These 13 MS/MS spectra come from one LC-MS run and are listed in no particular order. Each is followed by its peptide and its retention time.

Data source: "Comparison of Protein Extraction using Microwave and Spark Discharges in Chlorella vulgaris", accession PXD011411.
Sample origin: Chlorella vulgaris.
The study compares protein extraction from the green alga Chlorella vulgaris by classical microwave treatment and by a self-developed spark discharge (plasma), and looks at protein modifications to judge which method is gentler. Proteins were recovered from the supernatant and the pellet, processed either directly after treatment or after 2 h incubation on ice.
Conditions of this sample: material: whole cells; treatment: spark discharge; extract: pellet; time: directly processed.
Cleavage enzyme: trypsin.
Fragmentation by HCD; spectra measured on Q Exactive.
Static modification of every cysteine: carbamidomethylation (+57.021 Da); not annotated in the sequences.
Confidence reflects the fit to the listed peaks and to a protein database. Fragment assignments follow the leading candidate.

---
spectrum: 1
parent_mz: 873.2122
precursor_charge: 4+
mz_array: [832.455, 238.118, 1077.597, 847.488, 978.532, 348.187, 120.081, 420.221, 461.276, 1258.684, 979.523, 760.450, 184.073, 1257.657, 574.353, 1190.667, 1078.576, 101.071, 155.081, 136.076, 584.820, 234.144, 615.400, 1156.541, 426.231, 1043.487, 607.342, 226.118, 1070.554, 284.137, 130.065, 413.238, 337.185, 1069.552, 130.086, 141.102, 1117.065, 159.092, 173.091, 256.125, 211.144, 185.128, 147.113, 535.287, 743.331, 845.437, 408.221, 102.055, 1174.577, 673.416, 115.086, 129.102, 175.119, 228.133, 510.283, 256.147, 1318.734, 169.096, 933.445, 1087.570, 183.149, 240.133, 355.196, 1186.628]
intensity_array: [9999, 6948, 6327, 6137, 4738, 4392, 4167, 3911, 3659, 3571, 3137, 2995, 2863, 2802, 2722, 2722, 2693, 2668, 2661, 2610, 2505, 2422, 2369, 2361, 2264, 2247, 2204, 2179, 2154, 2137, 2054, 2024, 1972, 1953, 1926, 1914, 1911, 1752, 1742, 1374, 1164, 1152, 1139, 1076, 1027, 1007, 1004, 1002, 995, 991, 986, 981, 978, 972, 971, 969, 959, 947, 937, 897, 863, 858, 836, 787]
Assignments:
147.11: y1
234.14: y2
348.19: y3
461.28: y4
574.35: y5
673.42: y6
760.45: y7
847.49: y8
978.53: y9
1077.60: y10
1190.67: y11
1318.73: y12
1117.07: y20++
211.14: b2
413.24: b4
510.28: b5
607.34: b6
832.46: b8
1087.57: b11
1186.63: b12
129.10: y1-H2O
130.09: y1-NH3
1069.55: b11-H2O
1070.55: b11-NH3
183.15: a2
141.10: internal AP-CO
155.08: internal PG
169.10: internal AP
173.09: internal TA
226.12: internal PQ
228.13: internal LN
284.14: internal PW
355.20: internal PGTV
420.22: internal PPPQ
426.23: internal PGTVA
743.33: internal PWTTEQ
101.07: imm(Q)
102.06: imm(E)
159.09: imm(W)
What it could be: {"LPTTPPPQPGTVAPWTTEQTAQIVMSSVLLNSK": 0.99}
RT (min): 158.9

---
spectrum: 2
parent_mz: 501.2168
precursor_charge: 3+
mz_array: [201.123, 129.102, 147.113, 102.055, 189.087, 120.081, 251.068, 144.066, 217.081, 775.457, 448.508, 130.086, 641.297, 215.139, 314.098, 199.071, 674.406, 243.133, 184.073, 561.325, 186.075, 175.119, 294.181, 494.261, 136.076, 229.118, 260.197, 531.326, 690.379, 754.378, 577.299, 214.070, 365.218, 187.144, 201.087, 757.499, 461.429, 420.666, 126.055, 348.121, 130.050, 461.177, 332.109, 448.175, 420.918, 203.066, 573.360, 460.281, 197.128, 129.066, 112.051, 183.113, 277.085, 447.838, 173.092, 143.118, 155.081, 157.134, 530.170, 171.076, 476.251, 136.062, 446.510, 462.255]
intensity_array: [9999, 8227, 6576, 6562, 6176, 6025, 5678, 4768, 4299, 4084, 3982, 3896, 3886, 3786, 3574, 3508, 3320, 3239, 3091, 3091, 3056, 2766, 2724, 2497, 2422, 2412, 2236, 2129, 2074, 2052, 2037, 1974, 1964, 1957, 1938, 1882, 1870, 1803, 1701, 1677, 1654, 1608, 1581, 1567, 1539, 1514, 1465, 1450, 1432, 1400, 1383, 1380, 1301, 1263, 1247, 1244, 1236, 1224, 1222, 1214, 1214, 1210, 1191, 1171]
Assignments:
147.11: y1
294.18: y2
365.22: y3
183.11: y3++
494.26: y4
641.30: y5
754.38: y6
217.08: b2
332.11: b3
129.10: y1-H2O
130.09: y1-NH3
476.25: y4-H2O
577.30: y5-CH4SO
690.38: y6-CH4SO
199.07: b2-H2O
314.10: b3-H2O
530.17: b5-H2O
189.09: a2
348.12: internal M[+15.9949]EA
102.06: imm(E)
120.08: imm(F)
What it could be: {"DTDSEAELM[+15.9949]EAFK": 0.99}
RT (min): 88.4

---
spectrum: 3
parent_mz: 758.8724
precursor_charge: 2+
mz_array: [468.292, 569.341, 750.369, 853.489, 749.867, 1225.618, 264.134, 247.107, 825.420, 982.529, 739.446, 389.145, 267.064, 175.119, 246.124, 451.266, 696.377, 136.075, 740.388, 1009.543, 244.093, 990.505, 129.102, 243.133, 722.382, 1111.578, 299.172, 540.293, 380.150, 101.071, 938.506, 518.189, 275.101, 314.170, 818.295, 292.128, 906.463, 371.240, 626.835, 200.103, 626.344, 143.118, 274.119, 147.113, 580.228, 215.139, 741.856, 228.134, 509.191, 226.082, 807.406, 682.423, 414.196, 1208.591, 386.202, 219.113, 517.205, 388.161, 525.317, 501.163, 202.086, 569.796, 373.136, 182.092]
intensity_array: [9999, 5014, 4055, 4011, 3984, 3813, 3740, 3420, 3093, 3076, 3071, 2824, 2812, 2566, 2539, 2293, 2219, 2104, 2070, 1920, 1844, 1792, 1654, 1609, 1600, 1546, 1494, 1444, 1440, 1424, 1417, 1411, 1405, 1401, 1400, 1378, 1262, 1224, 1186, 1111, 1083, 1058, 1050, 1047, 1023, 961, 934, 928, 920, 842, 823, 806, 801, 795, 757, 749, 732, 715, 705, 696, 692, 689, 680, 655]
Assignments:
175.12: y1
371.24: y3
468.29: y4
569.34: y5
682.42: y6
739.45: y7
853.49: y8
982.53: y9
1111.58: y10
1225.62: y11
292.13: b2
451.27: y4-NH3
1208.59: y11-NH3
274.12: b2-H2O
275.10: b2-NH3
388.16: b3-H2O
389.15: b3-NH3
517.21: b4-H2O
518.19: b4-NH3
818.30: b7-NH3
101.07: a1
264.13: a2
749.87: prec-H2O++
215.14: internal IT
226.08: internal NE-H2O
244.09: internal NE
373.14: internal NEE
386.20: internal NGIT
414.20: internal ENGI
136.08: imm(Y)
750.37: prec-H2O++ iso1
What it could be: {"QYNEENGITPPVR": 0.99}
RT (min): 52.3

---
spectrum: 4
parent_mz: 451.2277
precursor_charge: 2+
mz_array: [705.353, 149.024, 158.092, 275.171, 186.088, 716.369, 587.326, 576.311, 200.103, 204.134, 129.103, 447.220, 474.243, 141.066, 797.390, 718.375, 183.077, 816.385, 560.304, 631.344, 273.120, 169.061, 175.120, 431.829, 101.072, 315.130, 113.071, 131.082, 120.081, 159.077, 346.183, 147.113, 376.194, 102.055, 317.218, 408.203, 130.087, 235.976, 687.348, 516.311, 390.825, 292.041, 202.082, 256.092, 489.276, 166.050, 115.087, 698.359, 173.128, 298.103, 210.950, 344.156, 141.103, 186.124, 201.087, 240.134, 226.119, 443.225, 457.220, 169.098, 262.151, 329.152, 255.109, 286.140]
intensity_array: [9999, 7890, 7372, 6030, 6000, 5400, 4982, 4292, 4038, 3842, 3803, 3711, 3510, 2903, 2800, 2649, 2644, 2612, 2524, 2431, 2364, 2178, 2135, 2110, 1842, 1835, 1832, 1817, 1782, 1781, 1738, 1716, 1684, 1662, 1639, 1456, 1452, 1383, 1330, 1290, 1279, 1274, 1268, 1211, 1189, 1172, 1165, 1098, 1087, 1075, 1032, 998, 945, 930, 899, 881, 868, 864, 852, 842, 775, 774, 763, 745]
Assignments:
175.12: y1
346.18: y3
474.24: y4
587.33: y5
716.37: y6
186.09: b2
315.13: b3
457.22: y4-NH3
698.36: y6-H2O
169.06: b2-NH3
298.10: b3-NH3
158.09: a2
101.07: imm(Q)
102.06: imm(E)
What it could be: {"NAELQNGR": 0.99}
RT (min): 8.0

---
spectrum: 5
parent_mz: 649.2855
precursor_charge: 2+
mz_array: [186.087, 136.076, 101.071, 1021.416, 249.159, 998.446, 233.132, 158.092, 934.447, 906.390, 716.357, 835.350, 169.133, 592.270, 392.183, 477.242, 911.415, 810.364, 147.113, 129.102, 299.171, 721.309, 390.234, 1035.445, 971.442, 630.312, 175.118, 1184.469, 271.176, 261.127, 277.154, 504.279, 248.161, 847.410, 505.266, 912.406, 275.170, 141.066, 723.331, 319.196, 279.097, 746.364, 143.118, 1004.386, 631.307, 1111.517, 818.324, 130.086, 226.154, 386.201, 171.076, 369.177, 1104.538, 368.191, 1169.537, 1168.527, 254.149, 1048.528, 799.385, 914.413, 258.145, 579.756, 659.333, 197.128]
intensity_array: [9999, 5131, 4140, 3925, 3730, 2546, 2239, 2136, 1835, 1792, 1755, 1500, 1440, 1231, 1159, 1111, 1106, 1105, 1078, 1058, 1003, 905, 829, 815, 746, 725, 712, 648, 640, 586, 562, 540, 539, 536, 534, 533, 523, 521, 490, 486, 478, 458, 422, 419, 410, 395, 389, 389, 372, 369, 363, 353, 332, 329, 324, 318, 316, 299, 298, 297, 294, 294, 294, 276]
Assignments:
175.12: y1
477.24: y4
592.27: y5
721.31: y6
835.35: y7
906.39: y8
1021.42: y9
1184.47: y10
277.15: b2
392.18: b3
158.09: y1-NH3
818.32: y7-NH3
1004.39: y9-NH3
249.16: a2
136.08: imm(Y)
What it could be: {"LYDANEDTNSR": 0.99}
Apparently also in the isolation window: M[+15.9949]LGDM[+15.9949]PDTQGAK (2+), giving y1 147.11, b2 261.13, y3 275.17, y5 504.28, y7 716.36, y10 1035.45
RT (min): 25.9

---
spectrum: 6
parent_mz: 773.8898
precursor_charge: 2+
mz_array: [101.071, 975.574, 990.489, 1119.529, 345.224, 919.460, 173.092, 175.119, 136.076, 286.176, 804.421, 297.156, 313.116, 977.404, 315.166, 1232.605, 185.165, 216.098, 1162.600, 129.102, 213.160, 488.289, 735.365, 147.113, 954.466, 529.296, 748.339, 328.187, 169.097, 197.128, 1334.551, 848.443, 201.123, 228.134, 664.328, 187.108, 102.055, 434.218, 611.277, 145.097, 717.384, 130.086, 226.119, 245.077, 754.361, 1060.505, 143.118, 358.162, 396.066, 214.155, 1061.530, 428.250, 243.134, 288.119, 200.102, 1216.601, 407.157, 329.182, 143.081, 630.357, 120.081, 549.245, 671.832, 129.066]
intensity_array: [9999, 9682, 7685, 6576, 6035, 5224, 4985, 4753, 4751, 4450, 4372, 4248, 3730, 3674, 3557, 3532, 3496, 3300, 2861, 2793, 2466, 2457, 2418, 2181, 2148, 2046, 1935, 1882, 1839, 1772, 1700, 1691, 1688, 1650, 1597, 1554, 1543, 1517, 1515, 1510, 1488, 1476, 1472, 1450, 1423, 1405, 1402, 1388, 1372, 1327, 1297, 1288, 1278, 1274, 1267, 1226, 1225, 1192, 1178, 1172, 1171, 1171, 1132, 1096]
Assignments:
175.12: y1
345.22: y3
630.36: y6
717.38: y7
804.42: y8
990.49: y10
1119.53: y11
1232.61: y12
187.11: b2
315.17: b3
428.25: b4
671.83: y13-H2O++
169.10: b2-H2O
297.16: b3-H2O
329.18: internal SQL
101.07: imm(Q)
102.06: imm(E)
What it could be: {"VSQLEADSSAVDGLR": 0.99}
Apparently also in the isolation window: TALVTAAAIATQNSSK (2+), giving y1 147.11, b2 173.09, b3 286.18, y6 664.33, y7 735.37, y8 848.44, y12 1162.60
RT (min): 69.8

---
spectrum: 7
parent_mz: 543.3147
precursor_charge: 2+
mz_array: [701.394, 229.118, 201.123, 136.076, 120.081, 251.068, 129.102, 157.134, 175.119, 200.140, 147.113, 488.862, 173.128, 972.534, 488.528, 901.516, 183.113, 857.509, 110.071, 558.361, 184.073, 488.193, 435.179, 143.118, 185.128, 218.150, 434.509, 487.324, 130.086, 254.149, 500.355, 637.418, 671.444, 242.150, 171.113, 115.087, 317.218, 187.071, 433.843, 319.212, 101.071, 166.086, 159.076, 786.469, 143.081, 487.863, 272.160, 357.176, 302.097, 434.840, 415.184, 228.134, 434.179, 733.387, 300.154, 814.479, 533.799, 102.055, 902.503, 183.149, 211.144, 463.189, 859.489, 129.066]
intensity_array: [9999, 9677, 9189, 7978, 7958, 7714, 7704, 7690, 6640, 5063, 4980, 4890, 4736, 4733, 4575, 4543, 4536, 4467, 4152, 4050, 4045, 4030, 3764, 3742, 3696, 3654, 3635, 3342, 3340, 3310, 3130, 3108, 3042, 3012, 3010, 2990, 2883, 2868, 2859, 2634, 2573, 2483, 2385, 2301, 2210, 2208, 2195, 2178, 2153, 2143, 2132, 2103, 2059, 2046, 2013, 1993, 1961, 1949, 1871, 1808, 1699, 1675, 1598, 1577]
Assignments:
147.11: y1
218.15: y2
317.22: y3
487.32: y5
558.36: y6
671.44: y7
786.47: y8
857.51: y9
972.53: y10
229.12: b2
300.15: b3
415.18: b4
129.10: y1-H2O
130.09: y1-NH3
200.14: y2-H2O
201.12: a2
272.16: a3
242.15: internal LAG
302.10: internal DAD
357.18: internal DLAG
What it could be: {"IDADLAGLVAK": 0.99}
RT (min): 88.4

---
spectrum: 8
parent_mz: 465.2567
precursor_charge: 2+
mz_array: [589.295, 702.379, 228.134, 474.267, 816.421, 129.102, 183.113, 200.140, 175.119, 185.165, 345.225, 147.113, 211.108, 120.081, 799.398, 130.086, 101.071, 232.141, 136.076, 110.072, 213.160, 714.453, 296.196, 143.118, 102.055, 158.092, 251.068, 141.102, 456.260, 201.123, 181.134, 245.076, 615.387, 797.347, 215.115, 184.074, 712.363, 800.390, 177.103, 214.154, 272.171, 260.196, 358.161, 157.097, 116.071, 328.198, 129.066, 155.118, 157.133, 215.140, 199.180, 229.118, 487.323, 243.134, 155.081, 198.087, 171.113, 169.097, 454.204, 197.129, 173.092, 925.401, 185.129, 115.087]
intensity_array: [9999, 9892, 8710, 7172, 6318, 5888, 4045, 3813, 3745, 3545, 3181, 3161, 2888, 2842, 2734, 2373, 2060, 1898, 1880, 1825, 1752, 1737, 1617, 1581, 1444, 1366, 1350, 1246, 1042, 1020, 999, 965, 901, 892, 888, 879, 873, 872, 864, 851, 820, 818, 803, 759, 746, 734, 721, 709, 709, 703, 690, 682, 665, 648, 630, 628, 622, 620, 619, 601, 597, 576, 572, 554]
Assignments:
175.12: y1
232.14: y2
345.23: y3
474.27: y4
589.30: y5
702.38: y6
816.42: y7
228.13: b2
158.09: y1-NH3
215.12: y2-NH3
328.20: y3-NH3
456.26: y4-H2O
799.40: y7-NH3
211.11: b2-NH3
200.14: a2
143.12: internal IG-CO
171.11: internal IG
201.12: internal ID-CO
215.14: internal EI-CO
229.12: internal ID
243.13: internal EI
245.08: internal DE
358.16: internal IDE
102.06: imm(E)
What it could be: {"INIDEIGR": 0.99}
RT (min): 62.2

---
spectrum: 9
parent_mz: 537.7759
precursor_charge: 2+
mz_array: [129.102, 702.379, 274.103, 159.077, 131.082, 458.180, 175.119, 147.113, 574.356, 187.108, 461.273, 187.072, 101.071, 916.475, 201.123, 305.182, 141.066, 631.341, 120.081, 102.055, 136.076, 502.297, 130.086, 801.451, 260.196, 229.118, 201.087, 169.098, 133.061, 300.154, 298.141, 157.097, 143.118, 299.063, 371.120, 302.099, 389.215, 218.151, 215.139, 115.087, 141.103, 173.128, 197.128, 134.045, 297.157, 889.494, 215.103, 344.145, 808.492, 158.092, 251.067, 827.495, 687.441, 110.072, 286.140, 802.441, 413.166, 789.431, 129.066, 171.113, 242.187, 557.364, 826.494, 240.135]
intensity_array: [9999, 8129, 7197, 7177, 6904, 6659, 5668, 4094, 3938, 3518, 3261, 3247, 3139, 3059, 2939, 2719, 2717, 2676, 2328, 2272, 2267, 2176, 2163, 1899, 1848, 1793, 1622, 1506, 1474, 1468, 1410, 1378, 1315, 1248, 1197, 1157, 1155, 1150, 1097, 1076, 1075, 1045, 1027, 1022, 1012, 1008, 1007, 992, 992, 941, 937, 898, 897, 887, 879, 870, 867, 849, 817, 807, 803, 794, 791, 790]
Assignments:
175.12: y1
389.22: y3
502.30: y4
631.34: y5
702.38: y6
801.45: y7
916.48: y8
159.08: b2
274.10: b3
158.09: y1-NH3
141.07: b2-H2O
131.08: a2
286.14: internal ADV
300.15: internal VAE
102.06: imm(E)
What it could be: {"SADVAELVDR": 0.99}
RT (min): 62.6

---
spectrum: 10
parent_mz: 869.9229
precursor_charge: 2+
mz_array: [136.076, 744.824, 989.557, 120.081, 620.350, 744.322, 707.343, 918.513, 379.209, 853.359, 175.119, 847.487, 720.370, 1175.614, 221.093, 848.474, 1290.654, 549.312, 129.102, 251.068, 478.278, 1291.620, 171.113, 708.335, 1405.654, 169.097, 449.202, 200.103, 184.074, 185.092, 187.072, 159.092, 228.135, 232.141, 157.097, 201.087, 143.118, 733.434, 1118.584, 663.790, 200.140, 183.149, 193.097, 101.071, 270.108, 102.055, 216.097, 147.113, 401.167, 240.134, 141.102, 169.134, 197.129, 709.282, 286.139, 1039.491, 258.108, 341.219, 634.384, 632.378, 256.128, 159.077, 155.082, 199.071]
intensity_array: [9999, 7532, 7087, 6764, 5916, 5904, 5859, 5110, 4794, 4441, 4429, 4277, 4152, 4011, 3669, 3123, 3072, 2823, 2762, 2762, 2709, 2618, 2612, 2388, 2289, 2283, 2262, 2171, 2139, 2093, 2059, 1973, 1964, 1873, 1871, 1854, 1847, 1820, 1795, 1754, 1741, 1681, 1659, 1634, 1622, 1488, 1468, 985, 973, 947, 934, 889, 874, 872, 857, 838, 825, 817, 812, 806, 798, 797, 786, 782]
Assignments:
175.12: y1
232.14: y2
379.21: y3
478.28: y4
549.31: y5
620.35: y6
733.43: y7
847.49: y8
918.51: y9
989.56: y10
1118.58: y11
1175.61: y12
1290.65: y13
1405.65: y14
221.09: b2
449.20: b4
193.10: a2
143.12: internal GL-CO
159.08: internal GE-CO
171.11: internal GL
187.07: internal GE
200.14: internal NI-CO
201.09: internal EA
228.14: internal NI
258.11: internal GEA
286.14: internal GLD
401.17: internal GLDD
102.06: imm(E)
120.08: imm(F)
136.08: imm(Y)
What it could be: {"YGLDDGEAANIAAVFGR": 0.99}
RT (min): 128.8

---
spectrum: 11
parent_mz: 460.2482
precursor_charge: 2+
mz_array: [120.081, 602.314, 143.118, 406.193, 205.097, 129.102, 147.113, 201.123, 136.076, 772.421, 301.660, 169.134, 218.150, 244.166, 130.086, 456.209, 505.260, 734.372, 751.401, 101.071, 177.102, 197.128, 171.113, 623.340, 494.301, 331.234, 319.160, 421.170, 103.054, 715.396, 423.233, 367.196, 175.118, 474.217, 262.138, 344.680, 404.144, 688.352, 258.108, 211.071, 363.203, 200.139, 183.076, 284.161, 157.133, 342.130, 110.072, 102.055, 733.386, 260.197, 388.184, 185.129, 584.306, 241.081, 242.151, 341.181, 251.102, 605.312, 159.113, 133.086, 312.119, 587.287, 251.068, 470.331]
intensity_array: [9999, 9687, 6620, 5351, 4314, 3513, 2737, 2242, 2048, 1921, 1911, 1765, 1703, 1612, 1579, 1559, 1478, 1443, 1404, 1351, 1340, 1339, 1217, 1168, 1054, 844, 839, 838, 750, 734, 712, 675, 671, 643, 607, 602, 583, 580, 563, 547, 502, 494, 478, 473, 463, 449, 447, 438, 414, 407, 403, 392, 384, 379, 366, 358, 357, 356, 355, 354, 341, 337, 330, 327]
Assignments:
147.11: y1
262.14: y2
319.16: y3
406.19: y4
505.26: y5
602.31: y6
301.66: y6++
715.40: y7
772.42: y8
205.10: b2
129.10: y1-H2O
130.09: y1-NH3
388.18: y4-H2O
584.31: y6-H2O
177.10: a2
143.12: internal GL-CO
169.13: internal PV-CO
171.11: internal GL
197.13: internal PV
284.16: internal PVS
341.18: internal PVSG
456.21: internal PVSGD
120.08: imm(F)
What it could be: {"FGLPVSGDK": 0.99}
RT (min): 59.9

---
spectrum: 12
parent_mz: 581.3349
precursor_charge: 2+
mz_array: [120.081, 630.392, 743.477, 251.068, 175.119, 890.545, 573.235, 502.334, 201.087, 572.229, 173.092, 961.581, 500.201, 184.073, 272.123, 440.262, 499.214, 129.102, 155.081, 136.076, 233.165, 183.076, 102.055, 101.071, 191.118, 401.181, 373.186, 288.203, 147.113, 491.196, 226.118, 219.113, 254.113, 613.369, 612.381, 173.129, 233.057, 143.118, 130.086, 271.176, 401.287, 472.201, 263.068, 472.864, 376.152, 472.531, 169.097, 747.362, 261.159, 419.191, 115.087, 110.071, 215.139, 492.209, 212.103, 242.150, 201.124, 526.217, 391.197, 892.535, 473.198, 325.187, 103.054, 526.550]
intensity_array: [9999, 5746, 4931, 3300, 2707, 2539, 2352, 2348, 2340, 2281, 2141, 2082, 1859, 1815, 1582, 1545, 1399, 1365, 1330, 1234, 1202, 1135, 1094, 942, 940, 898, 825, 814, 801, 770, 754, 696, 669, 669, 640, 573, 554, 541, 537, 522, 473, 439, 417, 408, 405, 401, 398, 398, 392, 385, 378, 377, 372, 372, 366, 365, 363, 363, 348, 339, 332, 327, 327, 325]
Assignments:
175.12: y1
288.20: y2
401.29: y3
502.33: y4
630.39: y5
743.48: y6
890.55: y7
961.58: y8
201.09: b2
272.12: b3
419.19: b4
271.18: y2-NH3
612.38: y5-H2O
613.37: y5-NH3
183.08: b2-H2O
254.11: b3-H2O
401.18: b4-H2O
102.06: a1
173.09: a2
391.20: a4
191.12: internal AF-CO
215.14: internal TI
219.11: internal AF
233.17: internal FI-CO
242.15: internal IQ
261.16: internal FI
101.07: imm(Q)
120.08: imm(F)
What it could be: {"EAAFIQTIIR": 0.99}
RT (min): 97.9

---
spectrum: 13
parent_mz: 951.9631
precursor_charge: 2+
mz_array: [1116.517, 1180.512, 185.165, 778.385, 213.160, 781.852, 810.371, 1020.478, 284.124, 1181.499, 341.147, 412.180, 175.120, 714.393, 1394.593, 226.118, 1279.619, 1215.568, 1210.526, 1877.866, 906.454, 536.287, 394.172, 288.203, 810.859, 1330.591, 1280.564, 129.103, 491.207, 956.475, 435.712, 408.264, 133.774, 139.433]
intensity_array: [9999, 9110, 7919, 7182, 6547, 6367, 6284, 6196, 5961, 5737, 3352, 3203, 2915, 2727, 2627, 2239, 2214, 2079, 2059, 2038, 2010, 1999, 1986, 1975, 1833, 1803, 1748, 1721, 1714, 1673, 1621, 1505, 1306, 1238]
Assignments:
175.12: y1
288.20: y2
536.29: y4
778.39: y7
906.45: y8
1020.48: y9
1180.51: y10
1394.59: y12
781.85: y14++
810.37: y15++
213.16: b2
714.39: y7-CH4SO
1116.52: y10-CH4SO
185.17: a2
226.12: internal AGP
284.12: internal PAD
341.15: internal GPAD
What it could be: {"LVAGPADVCNQGGQTM[+15.9949]LR": 0.99}
RT (min): 59.9